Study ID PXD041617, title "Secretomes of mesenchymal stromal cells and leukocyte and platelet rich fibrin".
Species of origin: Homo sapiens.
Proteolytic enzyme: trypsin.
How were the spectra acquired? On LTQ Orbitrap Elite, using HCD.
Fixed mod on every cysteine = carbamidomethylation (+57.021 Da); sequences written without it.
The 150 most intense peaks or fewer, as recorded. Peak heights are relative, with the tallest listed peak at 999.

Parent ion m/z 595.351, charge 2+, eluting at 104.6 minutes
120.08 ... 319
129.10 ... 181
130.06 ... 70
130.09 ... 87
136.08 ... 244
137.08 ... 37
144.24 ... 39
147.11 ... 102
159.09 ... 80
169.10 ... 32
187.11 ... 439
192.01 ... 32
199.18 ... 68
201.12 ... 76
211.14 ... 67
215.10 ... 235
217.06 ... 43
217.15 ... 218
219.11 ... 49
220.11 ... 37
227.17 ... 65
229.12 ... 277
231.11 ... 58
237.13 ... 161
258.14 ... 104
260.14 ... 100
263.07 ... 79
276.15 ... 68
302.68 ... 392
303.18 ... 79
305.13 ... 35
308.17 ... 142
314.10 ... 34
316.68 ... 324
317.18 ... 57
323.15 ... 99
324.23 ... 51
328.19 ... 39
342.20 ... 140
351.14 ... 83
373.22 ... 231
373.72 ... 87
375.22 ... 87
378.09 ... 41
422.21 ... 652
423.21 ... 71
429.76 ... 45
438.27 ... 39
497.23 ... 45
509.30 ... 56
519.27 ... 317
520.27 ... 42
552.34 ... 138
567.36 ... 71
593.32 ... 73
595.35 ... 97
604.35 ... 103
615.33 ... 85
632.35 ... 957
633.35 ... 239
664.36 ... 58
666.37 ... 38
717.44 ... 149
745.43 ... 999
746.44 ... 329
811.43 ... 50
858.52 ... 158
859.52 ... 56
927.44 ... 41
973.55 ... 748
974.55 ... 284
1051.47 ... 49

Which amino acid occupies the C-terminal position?
Valine (V)

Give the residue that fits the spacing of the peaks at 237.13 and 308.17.
Spacing 71.04 -> alanine (A), residue mass 71.04.

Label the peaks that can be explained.
217.15  y_2
237.13  b_2
308.17  b_3
422.21  b_4
519.27  b_5
260.14  b_5²⁺
632.35  b_6
316.68  b_6²⁺
745.43  b_7
373.22  b_7²⁺
858.52  b_8
429.76  b_8²⁺
973.55  b_9
615.33  b_6-NH3
717.44  a_7
187.11  int(DV-CO)
199.18  int(LL-CO)
201.12  int(ID-CO)
211.14  int(PL)
215.10  int(DV)
227.17  int(LL)
229.12  int(ID)
323.15  int(HAN)
324.23  int(PLL)
342.20  int(LID)
438.27  int(NPLL)
552.34  int(PLLID)
317.18  b_6²⁺ M+1
373.72  b_7²⁺ M+1
423.21  b_4 M+1
520.27  b_5 M+1
633.35  b_6 M+1
746.44  b_7 M+1
974.55  b_9 M+1

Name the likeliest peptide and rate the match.
VHANPLLIDVV
Match probability: 99%
Alternatives: none

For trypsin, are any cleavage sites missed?
No missed sites.

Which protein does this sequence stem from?
Apolipoprotein B-100 (APOB, P04114), residues 401 to 411.

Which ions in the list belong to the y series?
y2.